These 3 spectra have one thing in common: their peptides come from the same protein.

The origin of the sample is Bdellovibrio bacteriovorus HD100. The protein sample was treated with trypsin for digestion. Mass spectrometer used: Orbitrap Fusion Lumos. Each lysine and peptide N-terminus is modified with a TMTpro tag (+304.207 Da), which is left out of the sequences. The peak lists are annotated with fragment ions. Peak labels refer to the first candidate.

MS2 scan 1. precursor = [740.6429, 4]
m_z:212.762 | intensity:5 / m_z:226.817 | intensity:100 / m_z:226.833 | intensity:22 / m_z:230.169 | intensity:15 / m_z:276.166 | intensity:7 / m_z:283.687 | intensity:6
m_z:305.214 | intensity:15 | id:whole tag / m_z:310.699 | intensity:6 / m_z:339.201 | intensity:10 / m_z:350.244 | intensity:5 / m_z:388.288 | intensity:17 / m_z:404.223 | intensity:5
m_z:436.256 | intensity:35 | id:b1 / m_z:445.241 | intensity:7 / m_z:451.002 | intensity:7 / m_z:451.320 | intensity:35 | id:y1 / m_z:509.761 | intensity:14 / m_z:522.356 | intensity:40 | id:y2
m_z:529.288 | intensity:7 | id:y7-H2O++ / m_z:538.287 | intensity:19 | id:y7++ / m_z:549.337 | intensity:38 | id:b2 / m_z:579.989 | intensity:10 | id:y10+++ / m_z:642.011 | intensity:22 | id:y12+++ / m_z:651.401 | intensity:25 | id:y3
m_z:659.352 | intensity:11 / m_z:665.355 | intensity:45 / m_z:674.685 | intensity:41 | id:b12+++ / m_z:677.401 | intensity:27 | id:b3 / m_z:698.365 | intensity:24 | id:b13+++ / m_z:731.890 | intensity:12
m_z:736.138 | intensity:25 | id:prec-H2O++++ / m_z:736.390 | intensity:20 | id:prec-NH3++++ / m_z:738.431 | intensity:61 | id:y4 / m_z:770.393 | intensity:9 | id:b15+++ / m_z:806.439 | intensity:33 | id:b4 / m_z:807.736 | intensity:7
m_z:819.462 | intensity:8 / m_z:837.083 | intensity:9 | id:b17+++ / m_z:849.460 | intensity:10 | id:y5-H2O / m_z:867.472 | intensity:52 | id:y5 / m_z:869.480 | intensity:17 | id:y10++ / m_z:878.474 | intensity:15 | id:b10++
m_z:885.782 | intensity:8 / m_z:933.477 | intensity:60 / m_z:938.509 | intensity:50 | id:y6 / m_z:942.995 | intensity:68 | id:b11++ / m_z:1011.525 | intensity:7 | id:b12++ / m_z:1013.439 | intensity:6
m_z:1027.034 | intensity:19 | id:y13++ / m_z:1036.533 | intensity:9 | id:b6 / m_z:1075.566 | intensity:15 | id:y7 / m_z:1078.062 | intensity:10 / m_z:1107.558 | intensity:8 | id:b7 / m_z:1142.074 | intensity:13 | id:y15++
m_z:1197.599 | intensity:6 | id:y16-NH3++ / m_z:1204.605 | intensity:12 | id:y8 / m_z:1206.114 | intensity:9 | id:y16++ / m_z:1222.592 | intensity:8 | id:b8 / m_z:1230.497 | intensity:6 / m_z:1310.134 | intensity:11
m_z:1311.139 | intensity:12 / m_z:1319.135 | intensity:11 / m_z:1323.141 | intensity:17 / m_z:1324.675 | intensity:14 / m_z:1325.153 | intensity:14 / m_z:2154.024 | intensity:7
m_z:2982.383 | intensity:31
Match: MIQETEADTKEHAESEAK
Posterior probability: 99%
Other candidates: none in contention

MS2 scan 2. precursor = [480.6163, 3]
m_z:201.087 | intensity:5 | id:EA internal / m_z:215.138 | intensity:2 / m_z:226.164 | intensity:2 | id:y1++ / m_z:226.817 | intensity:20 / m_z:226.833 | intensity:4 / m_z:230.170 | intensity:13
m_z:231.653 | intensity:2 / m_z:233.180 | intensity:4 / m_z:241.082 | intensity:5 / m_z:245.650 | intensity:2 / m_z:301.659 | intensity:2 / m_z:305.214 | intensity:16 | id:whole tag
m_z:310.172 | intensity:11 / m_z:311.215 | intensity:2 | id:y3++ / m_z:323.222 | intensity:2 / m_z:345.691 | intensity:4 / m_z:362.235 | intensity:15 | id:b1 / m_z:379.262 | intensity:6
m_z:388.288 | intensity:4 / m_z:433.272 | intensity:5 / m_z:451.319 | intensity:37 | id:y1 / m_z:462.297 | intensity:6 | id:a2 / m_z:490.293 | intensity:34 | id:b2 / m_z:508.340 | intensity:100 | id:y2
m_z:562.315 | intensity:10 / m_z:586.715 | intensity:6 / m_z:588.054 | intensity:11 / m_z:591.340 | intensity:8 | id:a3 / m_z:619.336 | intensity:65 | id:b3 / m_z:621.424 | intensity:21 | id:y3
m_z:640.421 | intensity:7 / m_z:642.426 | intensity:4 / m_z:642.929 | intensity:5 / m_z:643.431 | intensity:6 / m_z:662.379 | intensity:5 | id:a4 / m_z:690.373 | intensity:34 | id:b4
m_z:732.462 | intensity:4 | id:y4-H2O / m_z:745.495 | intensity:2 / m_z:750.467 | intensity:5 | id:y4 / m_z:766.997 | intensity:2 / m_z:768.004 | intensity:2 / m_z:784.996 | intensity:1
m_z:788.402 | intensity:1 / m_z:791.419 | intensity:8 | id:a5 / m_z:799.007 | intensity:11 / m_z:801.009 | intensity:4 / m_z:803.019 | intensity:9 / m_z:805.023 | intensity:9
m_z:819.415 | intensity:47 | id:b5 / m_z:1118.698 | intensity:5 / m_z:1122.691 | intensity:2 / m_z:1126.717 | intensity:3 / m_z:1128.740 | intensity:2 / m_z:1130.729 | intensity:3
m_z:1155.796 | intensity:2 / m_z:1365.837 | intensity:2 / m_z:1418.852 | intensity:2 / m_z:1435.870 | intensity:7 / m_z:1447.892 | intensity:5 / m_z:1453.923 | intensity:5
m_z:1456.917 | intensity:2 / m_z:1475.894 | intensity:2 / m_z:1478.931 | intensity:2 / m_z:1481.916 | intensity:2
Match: GQEAELGK
Posterior probability: 99%
Other candidates: none in contention

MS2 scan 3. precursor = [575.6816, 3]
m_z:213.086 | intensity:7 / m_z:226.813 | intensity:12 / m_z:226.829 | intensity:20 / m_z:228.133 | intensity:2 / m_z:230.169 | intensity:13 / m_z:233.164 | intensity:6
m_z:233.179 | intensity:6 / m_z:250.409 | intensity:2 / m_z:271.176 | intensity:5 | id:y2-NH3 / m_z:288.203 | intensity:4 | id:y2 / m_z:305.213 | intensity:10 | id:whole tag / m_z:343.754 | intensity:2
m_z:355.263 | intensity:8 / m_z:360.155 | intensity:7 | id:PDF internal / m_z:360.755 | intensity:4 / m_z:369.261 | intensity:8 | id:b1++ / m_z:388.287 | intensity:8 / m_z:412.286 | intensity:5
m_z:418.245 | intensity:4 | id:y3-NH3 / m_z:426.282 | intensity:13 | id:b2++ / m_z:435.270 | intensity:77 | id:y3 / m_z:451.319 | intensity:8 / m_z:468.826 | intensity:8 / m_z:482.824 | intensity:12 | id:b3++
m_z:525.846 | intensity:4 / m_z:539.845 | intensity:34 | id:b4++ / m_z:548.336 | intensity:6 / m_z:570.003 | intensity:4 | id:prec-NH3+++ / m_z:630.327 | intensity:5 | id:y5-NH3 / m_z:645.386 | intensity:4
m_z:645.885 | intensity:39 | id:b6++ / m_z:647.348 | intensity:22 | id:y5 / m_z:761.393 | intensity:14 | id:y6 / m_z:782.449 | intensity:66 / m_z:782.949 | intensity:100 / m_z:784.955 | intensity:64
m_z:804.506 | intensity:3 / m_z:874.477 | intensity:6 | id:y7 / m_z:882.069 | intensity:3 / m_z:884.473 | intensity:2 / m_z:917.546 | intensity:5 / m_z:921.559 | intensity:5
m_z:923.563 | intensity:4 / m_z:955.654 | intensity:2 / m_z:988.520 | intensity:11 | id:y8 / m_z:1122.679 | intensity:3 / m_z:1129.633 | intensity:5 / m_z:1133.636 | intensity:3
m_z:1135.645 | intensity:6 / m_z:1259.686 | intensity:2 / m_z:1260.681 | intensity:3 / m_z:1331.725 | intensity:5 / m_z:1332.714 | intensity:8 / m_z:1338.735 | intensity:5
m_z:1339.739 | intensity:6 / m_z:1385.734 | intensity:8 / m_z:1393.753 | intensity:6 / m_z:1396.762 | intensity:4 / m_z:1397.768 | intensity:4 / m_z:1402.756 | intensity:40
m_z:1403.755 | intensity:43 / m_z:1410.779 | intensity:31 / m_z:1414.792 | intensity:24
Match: KNINPDFIR
Posterior probability: 99%
Other candidates: none in contention

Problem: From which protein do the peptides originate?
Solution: Ribonuclease Y 2 (rny2, Q6ML54).

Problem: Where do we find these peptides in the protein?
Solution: GQEAELGK (123-130), MIQETEADTKEHAESEAK (176-193), KNINPDFIR (280-288).

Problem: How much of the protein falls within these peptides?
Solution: 7% of the sequence (35 out of 527 residues).